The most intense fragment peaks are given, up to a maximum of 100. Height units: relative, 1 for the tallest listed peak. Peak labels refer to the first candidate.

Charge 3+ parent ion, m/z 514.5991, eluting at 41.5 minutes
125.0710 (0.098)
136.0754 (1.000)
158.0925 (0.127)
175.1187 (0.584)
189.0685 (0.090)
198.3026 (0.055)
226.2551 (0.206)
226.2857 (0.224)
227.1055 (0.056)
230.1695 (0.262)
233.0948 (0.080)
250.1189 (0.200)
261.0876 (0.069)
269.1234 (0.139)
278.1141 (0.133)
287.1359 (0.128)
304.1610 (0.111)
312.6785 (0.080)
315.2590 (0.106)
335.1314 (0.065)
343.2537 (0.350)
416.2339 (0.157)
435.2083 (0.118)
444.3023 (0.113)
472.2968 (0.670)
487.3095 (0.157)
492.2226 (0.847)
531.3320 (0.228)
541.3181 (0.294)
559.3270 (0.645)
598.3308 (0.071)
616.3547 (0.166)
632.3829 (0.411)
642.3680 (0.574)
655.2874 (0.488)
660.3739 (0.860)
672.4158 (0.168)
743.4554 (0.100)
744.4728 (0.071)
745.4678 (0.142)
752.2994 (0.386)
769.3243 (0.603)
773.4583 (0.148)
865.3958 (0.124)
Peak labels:
* 175.1187 = y1
* 304.1610 = y2
* 492.2226 = y4
* 655.2874 = y5
* 769.3243 = y6
* 343.2537 = b1
* 472.2968 = b2
* 559.3270 = b3
* 660.3739 = b4
* 773.4583 = b5
* 158.0925 = y1-NH3
* 287.1359 = y2-NH3
* 752.2994 = y6-NH3
* 865.3958 = y7-NH3
* 541.3181 = b3-H2O
* 642.3680 = b4-H2O
* 315.2590 = a1
* 444.3023 = a2
* 531.3320 = a3
* 632.3829 = a4
* 745.4678 = a5
* 189.0685 = int GM
* 233.0948 = int ME-CO
* 250.1189 = int NY-CO
* 261.0876 = int ME
* 278.1141 = int NY
* 136.0754 = imm(Y)
* 230.1695 = tag ion
ID: (+229.16)-LESTLNYGMER
Match confidence: 99%
PTMs: a TMT 6/10/11-plex tag on the N-terminus | Molecular formula: C63[13C]4H109N16[15N]O22S | Calculated mass: 1540.7758 Da | Error: -0.2 ppm | Bond coverage: 9 of 10 | Stretches of unproven order: G8-M9

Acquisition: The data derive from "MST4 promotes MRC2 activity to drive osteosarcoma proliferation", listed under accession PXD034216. The biological source of the sample is Homo sapiens. Sample conditions: strain: SaOS-2; material: osteosarcoma cells; tmt mix: MST4 overexpression and empty vector control, three replicates each. Protein cleavage by trypsin. MS2 spectra: HCD, acquired on Orbitrap Fusion.